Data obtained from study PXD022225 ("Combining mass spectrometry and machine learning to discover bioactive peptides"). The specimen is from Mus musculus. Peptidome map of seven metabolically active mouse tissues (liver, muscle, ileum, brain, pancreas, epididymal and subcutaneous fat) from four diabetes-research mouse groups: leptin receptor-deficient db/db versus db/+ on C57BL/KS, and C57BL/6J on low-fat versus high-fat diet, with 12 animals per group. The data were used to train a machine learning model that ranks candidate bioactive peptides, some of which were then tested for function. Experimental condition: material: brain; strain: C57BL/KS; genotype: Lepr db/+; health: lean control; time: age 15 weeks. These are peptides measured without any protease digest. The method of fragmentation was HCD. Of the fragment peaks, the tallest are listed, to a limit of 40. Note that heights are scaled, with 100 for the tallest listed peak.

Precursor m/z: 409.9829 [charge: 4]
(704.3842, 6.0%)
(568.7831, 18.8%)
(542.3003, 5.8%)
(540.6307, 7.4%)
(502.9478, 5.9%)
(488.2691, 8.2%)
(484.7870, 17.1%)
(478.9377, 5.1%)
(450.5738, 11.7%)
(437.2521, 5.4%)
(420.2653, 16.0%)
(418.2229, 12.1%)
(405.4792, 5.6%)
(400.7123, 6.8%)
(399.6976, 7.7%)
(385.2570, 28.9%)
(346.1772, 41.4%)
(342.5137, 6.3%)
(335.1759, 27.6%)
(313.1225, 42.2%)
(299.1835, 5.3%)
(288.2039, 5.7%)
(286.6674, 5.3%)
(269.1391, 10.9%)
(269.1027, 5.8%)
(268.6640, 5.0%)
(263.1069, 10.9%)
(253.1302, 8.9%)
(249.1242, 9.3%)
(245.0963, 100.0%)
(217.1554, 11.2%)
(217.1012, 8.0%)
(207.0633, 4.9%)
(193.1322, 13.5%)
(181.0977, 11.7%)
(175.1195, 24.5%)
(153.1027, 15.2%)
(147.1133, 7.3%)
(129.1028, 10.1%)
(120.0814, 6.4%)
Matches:
  [Acetyl]-ARRQDEARAGVPLR, 99%
Calculated monoisotopic mass: 1635.8917 Da
Precursor mass error: +6.6 ppm
Explained intensity: 40%
Bond coverage: 7 of 13
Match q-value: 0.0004
From protein: Ganglioside-induced differentiation-associated protein 1 (Gdap1, O88741)
Position in protein: 2-15
Taxon: Mus musculus
Order not shown by the fragments: A1-Q4, A7-R8, A9-V11
Marked peaks:
385.2570: y3
335.1759: b5(2+)
175.1195: y1
568.7831: b10-NH3(2+)
484.7870: y9(2+)
420.2653: y8(2+)
193.1322: y3(2+)
418.2229: b11(3+)
450.5738: b12(3+)
253.1302: b2-NH3
488.2691: b13(3+)
399.6976: b6(2+)
342.5137: b8(3+)
542.3003: y10(2+)
288.2039: y2
405.4792: precursor-H2O(4+)
299.1835: internal ARA